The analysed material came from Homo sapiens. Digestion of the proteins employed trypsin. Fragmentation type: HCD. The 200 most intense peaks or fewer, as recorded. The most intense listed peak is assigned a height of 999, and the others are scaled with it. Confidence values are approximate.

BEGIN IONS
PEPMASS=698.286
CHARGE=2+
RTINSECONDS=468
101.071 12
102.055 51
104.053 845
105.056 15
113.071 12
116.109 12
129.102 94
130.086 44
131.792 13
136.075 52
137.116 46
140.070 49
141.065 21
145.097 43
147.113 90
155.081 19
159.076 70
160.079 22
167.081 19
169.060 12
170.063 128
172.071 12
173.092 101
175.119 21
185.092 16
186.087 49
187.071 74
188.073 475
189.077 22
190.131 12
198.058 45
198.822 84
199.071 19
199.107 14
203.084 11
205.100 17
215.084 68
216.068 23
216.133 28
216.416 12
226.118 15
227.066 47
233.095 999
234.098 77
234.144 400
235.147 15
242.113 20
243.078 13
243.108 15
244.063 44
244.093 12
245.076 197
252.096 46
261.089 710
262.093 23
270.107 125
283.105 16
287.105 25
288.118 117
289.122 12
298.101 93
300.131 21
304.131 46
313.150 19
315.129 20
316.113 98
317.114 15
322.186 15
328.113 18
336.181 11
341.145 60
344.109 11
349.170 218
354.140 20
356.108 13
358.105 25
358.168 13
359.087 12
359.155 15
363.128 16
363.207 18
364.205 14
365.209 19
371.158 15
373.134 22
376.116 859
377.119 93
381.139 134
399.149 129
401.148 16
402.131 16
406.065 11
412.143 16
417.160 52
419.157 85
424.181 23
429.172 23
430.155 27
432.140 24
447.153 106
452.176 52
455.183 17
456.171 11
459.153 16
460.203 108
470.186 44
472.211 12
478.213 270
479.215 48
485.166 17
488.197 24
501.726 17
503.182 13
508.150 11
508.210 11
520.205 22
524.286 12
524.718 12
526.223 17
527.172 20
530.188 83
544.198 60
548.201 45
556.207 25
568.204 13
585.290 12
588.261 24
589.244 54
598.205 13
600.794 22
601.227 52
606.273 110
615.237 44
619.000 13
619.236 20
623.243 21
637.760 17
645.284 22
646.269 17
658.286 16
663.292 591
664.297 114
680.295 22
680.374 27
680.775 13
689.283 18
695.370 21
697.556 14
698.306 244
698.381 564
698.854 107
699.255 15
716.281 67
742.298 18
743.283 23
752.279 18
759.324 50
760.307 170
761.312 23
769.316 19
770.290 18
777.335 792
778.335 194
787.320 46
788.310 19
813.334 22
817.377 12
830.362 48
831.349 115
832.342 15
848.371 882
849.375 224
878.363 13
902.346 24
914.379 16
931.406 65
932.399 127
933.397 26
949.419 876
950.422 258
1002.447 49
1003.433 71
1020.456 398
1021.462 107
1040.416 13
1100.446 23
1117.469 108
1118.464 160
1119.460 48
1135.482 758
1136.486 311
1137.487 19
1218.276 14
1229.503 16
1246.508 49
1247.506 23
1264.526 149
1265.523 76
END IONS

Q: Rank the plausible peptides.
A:
1) MEDATANGQEDSK (0.99)

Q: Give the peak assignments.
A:
101.071	immonium Q
102.055	immonium E
104.053	immonium M
105.056	immonium M iso1
129.102	y1-18
130.086	y1-17
145.097	internal AT-28
147.113	y1
155.081	internal AT-18
159.076	internal DA-28
160.079	internal DA-28 iso1
172.071	internal NG
173.092	internal AT
186.087	internal AN
187.071	internal DA
216.133	y2-18
227.066	internal ED-18
233.095	a2
234.098	a2 iso1
234.144	y2
235.147	y2 iso1
243.078	b2-18
243.108	internal ANG
245.076	internal ED
261.089	b2
262.093	b2 iso1
270.107	internal DAT-18
288.118	internal DAT
289.122	internal DAT iso1
298.101	internal EDA-18
300.131	internal NGQ
315.129	internal GQE
316.113	internal EDA
317.114	internal EDA iso1
349.170	y3
358.105	b3-18
358.168	internal ATAN
359.155	internal DATA
373.134	internal QED
376.116	b3
377.119	b3 iso1
417.160	internal EDAT
419.157	a4
429.172	internal NGQE
430.155	internal GQED
447.153	b4
460.203	y4-18
478.213	y4
479.215	y4 iso1
501.726	y10-18^2
520.205	a5
530.188	b5-18
548.201	b5
588.261	y5-18
589.244	y5-17
601.227	b6-18
606.273	y5
619.236	b6
645.284	y6-18
646.269	y6-17
663.292	y6
664.297	y6 iso1
689.283	precursor-18^2
759.324	y7-18
760.307	y7-17
761.312	y7-17 iso1
777.335	y7
778.335	y7 iso1
830.362	y8-18
831.349	y8-17
848.371	y8
849.375	y8 iso1
931.406	y9-18
932.399	y9-17
933.397	y9-17 iso1
949.419	y9
950.422	y9 iso1
1002.447	y10-18
1003.433	y10-17
1020.456	y10
1021.462	y10 iso1
1117.469	y11-18
1118.464	y11-17
1119.460	y11-17 iso1
1135.482	y11
1136.486	y11 iso1
1137.487	y11 iso2
1246.508	y12-18
1247.506	y12-18 iso1
1264.526	y12
1265.523	y12 iso1

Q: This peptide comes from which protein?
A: Solute carrier family 26 member 6 (SLC26A6, Q9BXS9), residues 639 to 651.

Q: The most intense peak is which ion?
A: The peak at m/z 233.095 comes from a2, that is, the first 2 residues (ME), charge 1+, minus CO.